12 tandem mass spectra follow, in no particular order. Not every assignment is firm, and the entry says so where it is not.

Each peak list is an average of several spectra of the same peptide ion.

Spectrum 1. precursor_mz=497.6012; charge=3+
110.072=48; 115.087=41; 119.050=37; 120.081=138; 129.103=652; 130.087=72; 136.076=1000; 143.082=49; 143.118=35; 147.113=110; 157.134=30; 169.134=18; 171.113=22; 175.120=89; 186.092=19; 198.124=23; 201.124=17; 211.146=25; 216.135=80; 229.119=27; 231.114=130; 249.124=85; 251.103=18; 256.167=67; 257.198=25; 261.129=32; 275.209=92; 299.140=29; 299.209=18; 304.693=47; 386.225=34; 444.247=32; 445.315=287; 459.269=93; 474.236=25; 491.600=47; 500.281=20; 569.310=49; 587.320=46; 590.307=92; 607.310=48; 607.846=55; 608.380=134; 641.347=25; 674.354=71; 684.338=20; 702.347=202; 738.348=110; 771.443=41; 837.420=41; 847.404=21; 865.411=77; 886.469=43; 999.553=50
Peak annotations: 120.081: F immonium | 129.103: y1-H2O | 130.087: y1-NH3 | 136.076: Y immonium | 143.118: internal GL-CO | 147.113: y1 | 171.113: internal GL | 198.124: internal SK-H2O | 201.124: internal LD-CO | 216.135: internal SK | 229.119: internal LD | 249.124: a2 | 257.198: y2-H2O | 275.209: y2 | 299.209: internal GLK | 304.693: y5++ | 386.225: y6++ | 444.247: internal SKLD | 445.315: y4 | 474.236: b4-H2O | 491.600: precursor-H2O+++ | 500.281: y8++ | 587.320: b5-H2O | 607.846: y10++ | 608.380: y5 | 702.347: b6-H2O | 771.443: y6 | 865.411: b7-H2O | 886.469: y7 | 999.553: y8
Putative peptide: EFSKLDYYGLKK
Chance of being right: 99%
Matched intensity: 75%

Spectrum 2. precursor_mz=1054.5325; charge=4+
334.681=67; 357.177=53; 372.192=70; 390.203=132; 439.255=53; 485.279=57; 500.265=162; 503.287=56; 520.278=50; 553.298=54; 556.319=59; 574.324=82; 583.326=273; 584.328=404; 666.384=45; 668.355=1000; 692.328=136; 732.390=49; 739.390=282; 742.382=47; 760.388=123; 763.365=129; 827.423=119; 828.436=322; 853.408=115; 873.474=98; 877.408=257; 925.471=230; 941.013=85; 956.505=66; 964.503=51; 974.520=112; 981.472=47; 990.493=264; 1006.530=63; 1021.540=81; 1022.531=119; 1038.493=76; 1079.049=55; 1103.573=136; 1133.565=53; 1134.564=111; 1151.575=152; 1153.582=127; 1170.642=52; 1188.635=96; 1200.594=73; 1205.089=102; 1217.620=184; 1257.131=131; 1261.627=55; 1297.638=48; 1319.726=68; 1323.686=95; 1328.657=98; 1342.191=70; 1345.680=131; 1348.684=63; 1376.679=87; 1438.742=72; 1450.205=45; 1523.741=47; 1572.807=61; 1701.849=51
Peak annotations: 334.681: y6++ | 372.192: b3-H2O | 390.203: b3 | 485.279: b4-H2O | 500.265: y4 | 503.287: b4 | 556.319: b5-H2O | 574.324: b5 | 668.355: y6 | 732.390: a7 | 739.390: y7 | 742.382: b7-H2O | 760.388: b7 | 873.474: b8 | 925.471: y8 | 956.505: b9-H2O | 974.520: b9 | 1153.582: y10 | 1170.642: b11 | 1205.089: y22++ | 1261.627: y23++ | 1323.686: y12
Putative peptide: ELFLAGEITPVFFGTALGNFGVDHMLDGLVEWAPAPMPR
Chance of being right: 90%
Matched intensity: 40%

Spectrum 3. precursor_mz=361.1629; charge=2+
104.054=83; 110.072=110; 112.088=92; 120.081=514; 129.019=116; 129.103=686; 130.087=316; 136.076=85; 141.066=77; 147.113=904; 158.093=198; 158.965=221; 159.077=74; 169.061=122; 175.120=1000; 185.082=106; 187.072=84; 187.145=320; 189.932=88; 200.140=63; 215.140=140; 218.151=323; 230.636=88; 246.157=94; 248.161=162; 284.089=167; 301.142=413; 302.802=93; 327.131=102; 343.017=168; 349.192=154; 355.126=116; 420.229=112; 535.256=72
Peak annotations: 104.054: M immonium | 129.103: y1-H2O | 130.087: y1-NH3 | 147.113: y1 | 159.077: a2 | 169.061: b2-H2O | 187.072: b2 | 200.140: y2-H2O | 218.151: y2 | 284.089: b3-H2O | 349.192: y3 | 355.126: b4-H2O | 420.229: y4 | 535.256: y5
Putative peptide: EGDAMAK
Chance of being right: 99%
Matched intensity: 44%

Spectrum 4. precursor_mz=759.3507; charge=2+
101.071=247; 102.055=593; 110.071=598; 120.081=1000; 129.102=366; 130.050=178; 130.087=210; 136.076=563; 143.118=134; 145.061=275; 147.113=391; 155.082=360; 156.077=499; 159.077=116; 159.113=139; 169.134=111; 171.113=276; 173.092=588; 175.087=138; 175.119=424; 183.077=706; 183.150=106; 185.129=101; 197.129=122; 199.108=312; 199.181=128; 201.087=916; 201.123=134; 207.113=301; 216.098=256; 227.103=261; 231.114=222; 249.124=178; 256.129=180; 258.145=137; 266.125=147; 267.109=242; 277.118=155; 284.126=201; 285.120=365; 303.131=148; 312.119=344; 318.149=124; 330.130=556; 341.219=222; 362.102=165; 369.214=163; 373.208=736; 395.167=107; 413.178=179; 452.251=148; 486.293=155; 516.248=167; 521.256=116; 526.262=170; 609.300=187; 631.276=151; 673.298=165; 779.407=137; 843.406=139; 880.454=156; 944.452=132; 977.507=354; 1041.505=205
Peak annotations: 101.071: Q immonium | 102.055: a1 | 110.071: H immonium | 120.081: F immonium | 143.118: internal GI-CO | 156.077: y1 | 159.077: internal TG | 171.113: internal GI | 173.092: a2 | 183.077: b2-H2O | 199.108: internal PT | 201.087: b2 | 249.124: internal EF-CO | 256.129: internal PTG | 266.125: y2-H2O | 267.109: y2-NH3 | 277.118: internal EF | 312.119: b3-H2O | 318.149: internal GIM(+15.99) | 330.130: b3 | 369.214: internal PTGI | 395.167: y3-H2O | 413.178: y3 | 516.248: internal PTGIM(+15.99) | 521.256: y9++ | 526.262: y4 | 609.300: y5-CH4SO | 673.298: y5 | 779.407: y7-CH4SO | 843.406: y7 | 880.454: y8-CH4SO | 944.452: y8 | 977.507: y9-CH4SO | 1041.505: y9
Putative peptide: EAEFPTGIM(+15.99)LEQH
Chance of being right: 99%
Matched intensity: 59%

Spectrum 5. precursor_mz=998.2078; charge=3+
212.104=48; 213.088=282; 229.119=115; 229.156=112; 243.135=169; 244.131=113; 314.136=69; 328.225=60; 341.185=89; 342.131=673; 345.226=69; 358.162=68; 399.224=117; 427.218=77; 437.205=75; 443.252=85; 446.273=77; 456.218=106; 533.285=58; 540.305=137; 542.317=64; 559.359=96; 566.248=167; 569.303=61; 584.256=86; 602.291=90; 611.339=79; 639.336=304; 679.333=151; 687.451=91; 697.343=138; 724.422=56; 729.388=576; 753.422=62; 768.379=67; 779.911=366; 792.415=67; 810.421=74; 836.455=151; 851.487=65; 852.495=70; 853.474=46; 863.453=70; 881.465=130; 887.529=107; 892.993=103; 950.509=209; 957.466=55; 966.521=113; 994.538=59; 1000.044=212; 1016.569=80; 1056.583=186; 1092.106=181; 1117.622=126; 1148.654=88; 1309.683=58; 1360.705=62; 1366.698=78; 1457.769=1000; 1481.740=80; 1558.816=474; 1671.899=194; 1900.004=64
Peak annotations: 212.104: internal PN | 213.088: internal PD | 229.119: internal DI | 243.135: b2 | 328.225: internal IIT | 342.131: internal PDE | 345.226: y3 | 358.162: internal DEL | 399.224: internal ALVD | 437.205: b4-H2O | 443.252: internal DIIT | 446.273: y4 | 559.359: y5 | 566.248: b5-H2O | 584.256: b5 | 639.336: internal PDELLA | 679.333: b6-H2O | 687.451: y6 | 697.343: b6 | 729.388: y13++ | 779.911: y14++ | 792.415: b7-H2O | 810.421: b7 | 836.455: y15++ | 853.474: a8 | 863.453: b8-H2O | 881.465: b8 | 887.529: y8 | 892.993: y16++ | 950.509: y17++ | 994.538: b9 | 1000.044: y18++ | 1016.569: y9 | 1056.583: y19++ | 1092.106: y20++ | 1117.622: y10 | 1148.654: y21++ | 1360.705: y12 | 1457.769: y13 | 1558.816: y14 | 1671.899: y15 | 1900.004: y17
Putative peptide: ELPDELLALVDIITPNETEAEKLTGIR
Chance of being right: 99%
Matched intensity: 81%

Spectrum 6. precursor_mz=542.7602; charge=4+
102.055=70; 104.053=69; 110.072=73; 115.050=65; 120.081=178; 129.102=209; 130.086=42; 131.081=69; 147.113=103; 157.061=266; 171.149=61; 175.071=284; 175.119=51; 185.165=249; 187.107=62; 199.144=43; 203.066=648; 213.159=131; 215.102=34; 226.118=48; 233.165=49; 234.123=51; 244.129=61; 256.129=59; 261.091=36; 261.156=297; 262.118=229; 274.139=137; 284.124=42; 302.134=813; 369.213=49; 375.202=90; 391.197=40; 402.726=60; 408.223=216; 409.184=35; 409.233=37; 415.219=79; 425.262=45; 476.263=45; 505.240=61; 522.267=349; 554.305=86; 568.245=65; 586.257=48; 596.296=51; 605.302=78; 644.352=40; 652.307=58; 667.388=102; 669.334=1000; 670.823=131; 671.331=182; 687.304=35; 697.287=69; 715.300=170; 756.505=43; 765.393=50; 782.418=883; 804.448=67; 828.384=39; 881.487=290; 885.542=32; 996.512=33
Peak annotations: 102.055: a1 | 104.053: M immonium | 110.072: H immonium | 120.081: F immonium | 175.119: y1 | 402.726: y6++ | 425.262: y3 | 476.263: y7++ | 554.305: y4 | 568.245: b5-H2O | 586.257: b5 | 596.296: y9-H2O++ | 605.302: y9++ | 667.388: y5 | 670.823: y10++ | 671.331: y10++ iso1 | 687.304: a6 | 697.287: b6-H2O | 715.300: b6 | 804.448: y6 | 828.384: b7
Putative peptide: EDRANELMEEFHIEHLR
Chance of being right: 99%
Matched intensity: 19%

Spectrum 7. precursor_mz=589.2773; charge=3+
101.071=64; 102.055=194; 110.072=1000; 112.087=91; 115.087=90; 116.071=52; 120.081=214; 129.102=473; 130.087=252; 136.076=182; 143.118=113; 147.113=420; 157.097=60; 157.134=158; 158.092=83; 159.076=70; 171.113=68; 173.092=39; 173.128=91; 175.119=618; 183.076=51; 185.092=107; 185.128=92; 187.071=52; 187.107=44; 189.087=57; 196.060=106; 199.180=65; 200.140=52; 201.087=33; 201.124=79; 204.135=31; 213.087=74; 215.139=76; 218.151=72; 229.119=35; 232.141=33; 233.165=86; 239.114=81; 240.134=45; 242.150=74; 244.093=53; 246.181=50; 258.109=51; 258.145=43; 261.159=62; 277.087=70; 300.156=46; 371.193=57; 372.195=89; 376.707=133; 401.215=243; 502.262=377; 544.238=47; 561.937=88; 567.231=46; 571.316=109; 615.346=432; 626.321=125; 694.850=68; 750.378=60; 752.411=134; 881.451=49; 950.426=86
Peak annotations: 102.055: a1 | 110.072: H immonium | 112.087: R-NH3 immonium | 158.092: y1-NH3 | 159.076: internal GE-CO | 175.119: y1 | 187.071: internal GE | 213.087: b2-CH4SO | 215.139: internal LT | 239.114: internal TH | 258.109: internal AGE | 277.087: b2 | 300.156: internal GEL | 371.193: internal AGEL | 376.707: y6++ | 401.215: y3 | 502.262: y4 | 615.346: y5 | 626.321: y11++ | 694.850: y12++ | 752.411: y6 | 881.451: y7 | 950.426: b9-CH4SO
Putative peptide: EM(+15.99)THAGELEHLTPER
Chance of being right: 99%
Matched intensity: 51%

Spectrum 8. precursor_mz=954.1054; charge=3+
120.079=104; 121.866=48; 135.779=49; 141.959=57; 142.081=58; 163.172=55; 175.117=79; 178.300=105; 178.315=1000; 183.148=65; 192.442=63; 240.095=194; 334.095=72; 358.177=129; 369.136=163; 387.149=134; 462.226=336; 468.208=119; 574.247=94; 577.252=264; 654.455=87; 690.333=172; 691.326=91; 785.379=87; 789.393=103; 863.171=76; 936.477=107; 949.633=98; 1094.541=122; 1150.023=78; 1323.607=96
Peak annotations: 120.079: F immonium | 175.117: y1 | 240.095: b2-H2O | 369.136: b3-H2O | 387.149: b3 | 462.226: y4 | 468.208: b4-H2O | 577.252: y5 | 690.333: y6 | 691.326: y6 iso1 | 789.393: y7 | 936.477: y8 | 1094.541: y10 | 1323.607: y12
Putative peptide: EQEVYM(+15.99)GEIPLMTDNGTFVIN(+0.98)GTER
Chance of being right: 50%
Other contenders: EQEVYMGEIPLM(+15.99)TDNGTFVIN(+0.98)GTER (confidence 40%)
The fragments leave the site open.

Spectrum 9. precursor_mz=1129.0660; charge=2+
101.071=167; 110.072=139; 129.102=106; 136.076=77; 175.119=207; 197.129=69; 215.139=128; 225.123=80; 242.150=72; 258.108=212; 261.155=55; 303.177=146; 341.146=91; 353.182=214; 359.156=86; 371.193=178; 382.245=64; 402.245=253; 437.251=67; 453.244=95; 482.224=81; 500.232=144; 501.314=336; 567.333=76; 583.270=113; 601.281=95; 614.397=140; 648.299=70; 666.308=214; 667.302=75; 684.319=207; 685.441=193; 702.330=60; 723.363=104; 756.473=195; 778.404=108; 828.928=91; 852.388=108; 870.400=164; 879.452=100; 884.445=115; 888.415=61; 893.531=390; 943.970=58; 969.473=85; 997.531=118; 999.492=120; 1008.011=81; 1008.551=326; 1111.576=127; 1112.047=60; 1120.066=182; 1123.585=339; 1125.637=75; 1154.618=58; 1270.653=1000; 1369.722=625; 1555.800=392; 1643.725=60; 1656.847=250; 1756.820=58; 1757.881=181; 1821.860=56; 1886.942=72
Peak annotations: 101.071: Q immonium | 110.072: H immonium | 175.119: y1 | 215.139: a2 | 225.123: b2-H2O | 242.150: internal IQ | 258.108: internal QE | 303.177: y2 | 341.146: internal QET-H2O | 353.182: b3-H2O | 359.156: internal QET | 371.193: b3 | 402.245: y3 | 482.224: b4-H2O | 500.232: b4 | 501.314: y4 | 583.270: b5-H2O | 601.281: b5 | 614.397: y5 | 684.319: b6-H2O | 685.441: y6 | 702.330: b6 | 756.473: y7 | 778.404: y13++ | 828.928: y14++ | 870.400: b7-H2O | 879.452: y15++ | 888.415: b7 | 893.531: y8 | 943.970: y16++ | 969.473: b8-H2O | 999.492: y17-NH3++ | 1008.011: y17++ | 1008.551: y9 | 1120.066: precursor-H2O++ | 1123.585: y10 | 1270.653: y11 | 1369.722: y12 | 1555.800: y13 | 1643.725: b14 | 1656.847: y14 | 1756.820: b15 | 1757.881: y15 | 1886.942: y16
Putative peptide: EIQETTWVFDDHAAIVVQR
Chance of being right: 99%
Matched intensity: 82%

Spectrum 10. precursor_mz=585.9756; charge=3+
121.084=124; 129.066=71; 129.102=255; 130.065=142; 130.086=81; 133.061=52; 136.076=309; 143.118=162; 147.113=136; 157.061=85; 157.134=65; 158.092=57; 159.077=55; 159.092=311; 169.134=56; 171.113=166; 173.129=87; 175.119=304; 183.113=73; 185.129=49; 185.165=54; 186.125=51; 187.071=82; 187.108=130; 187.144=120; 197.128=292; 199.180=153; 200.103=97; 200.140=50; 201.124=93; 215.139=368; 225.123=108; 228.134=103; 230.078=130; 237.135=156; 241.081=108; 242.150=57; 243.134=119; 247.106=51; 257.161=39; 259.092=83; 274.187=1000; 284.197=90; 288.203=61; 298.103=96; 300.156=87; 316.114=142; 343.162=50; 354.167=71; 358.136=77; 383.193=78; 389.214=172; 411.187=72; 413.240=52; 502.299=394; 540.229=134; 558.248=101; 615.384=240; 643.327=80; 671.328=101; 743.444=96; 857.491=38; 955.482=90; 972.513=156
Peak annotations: 143.118: internal GL-CO | 158.092: y1-NH3 | 159.077: internal EG-CO | 171.113: internal GL | 175.119: y1 | 187.071: internal EG | 215.139: a2 | 225.123: b2-H2O | 230.078: internal N(+0.98)N | 241.081: internal EE-H2O | 242.150: internal QI | 243.134: b2 | 257.161: y2-NH3 | 259.092: internal EE | 274.187: y2 | 284.197: internal GLI | 298.103: internal EEG-H2O | 300.156: internal EGL | 316.114: internal EEG | 343.162: internal IN(+0.98)N | 354.167: b3-H2O | 358.136: internal N(+0.98)NQ | 389.214: y3 | 413.240: internal EGLI | 502.299: y4 | 540.229: b5-H2O | 558.248: b5 | 615.384: y5 | 643.327: a6 | 671.328: b6 | 743.444: y6 | 857.491: y7 | 955.482: y8-NH3 | 972.513: y8
Putative peptide: EIEEGLIN(+0.98)NQILDVR
Chance of being right: 60%
Other contenders: EIEEGLINN(+0.98)QILDVR (confidence 40%)
The fragments leave the site open.

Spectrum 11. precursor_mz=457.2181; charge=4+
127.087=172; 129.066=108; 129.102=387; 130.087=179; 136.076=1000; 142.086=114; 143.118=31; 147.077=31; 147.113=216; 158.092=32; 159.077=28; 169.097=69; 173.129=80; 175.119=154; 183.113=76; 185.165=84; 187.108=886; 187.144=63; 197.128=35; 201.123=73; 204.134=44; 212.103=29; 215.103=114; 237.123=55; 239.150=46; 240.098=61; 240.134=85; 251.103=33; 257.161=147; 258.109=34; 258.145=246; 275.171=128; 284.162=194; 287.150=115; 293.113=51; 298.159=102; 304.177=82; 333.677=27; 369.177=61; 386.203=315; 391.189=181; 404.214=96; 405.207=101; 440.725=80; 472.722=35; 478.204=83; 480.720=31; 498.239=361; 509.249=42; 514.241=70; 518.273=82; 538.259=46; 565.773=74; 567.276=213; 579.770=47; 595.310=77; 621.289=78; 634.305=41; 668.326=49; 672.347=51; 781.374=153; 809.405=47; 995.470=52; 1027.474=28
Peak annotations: 129.102: y1-H2O | 130.087: y1-NH3 | 136.076: Y immonium | 147.113: y1 | 187.108: a2 | 215.103: b2 | 240.098: internal EQ-H2O | 257.161: y2-H2O | 258.109: internal EQ | 258.145: y2-NH3 | 275.171: y2 | 293.113: internal YE | 304.177: internal FR | 386.203: y3-H2O | 404.214: y3 | 405.207: b7++ | 440.725: b8++ | 478.204: internal PGHAD | 498.239: b9++ | 518.273: b4 | 567.276: y4 | 579.770: b10++ | 621.289: b11-H2O++ | 668.326: y5 | 672.347: b6 | 809.405: b7 | 995.470: b9
Putative peptide: DVFRPGHADYTYEQK
Chance of being right: 99%
Matched intensity: 66%

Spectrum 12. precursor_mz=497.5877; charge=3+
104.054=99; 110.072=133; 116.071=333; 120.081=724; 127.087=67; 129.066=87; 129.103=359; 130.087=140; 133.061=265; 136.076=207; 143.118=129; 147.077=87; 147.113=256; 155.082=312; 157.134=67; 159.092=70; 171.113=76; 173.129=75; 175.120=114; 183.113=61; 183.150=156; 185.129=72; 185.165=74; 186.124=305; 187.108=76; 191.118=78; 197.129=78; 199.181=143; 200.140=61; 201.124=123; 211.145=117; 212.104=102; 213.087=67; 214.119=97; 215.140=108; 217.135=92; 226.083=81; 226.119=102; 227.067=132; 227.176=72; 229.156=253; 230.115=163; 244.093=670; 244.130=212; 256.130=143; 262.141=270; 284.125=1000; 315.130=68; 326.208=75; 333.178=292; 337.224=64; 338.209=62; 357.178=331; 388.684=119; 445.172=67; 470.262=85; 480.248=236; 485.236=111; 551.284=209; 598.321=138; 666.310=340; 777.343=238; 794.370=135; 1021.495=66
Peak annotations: 120.081: F immonium | 129.066: internal AG | 129.103: y1-H2O | 130.087: y1-NH3 | 147.113: y1 | 157.134: internal IA-CO | 185.129: internal IA | 199.181: internal LI-CO | 226.083: b2-H2O | 227.067: b2-NH3 | 227.176: internal LI | 244.093: b2 | 244.130: y2-H2O | 262.141: y2 | 315.130: internal QDA | 333.178: y3 | 357.178: b3 | 388.684: y7-H2O++ | 470.262: b4 | 480.248: y4 | 551.284: y5 | 598.321: b6 | 666.310: y6 | 777.343: y7-NH3 | 794.370: y7 | 1021.495: y10
Putative peptide: DQLIAGVQDAFADK
Chance of being right: 99%
Matched intensity: 50%

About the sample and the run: Source species: Escherichia coli. Ion dissociation was performed by HCD.